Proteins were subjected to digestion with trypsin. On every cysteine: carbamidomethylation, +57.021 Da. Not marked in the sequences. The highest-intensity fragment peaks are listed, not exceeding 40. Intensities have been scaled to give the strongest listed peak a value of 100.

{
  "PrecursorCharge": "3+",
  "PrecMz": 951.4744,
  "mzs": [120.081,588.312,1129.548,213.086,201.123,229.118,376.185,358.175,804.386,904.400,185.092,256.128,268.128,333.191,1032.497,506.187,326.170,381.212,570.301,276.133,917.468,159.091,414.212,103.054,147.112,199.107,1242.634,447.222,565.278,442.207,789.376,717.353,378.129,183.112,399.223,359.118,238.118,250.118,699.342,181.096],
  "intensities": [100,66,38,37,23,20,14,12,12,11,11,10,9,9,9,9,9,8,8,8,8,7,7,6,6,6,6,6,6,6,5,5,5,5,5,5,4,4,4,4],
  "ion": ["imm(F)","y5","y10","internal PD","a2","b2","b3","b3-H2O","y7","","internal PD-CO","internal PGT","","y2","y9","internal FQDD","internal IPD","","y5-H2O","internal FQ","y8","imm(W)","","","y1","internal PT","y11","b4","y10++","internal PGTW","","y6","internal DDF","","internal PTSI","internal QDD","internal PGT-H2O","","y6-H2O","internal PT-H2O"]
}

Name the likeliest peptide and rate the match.
  EVFAPTSIFQDDFIIPDISEPGTWK (99%)

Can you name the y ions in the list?
y1, y2, y5, y6, y7, y8, y9, y10 and y11.

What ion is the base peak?
The ion observed at m/z 120.081 is imm(F). It represents the immonium ion of phenylalanine.

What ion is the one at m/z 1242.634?
The ion observed at m/z 1242.634 is y11. It represents the last 11 residues (IPDISEPGTWK), charge 1+.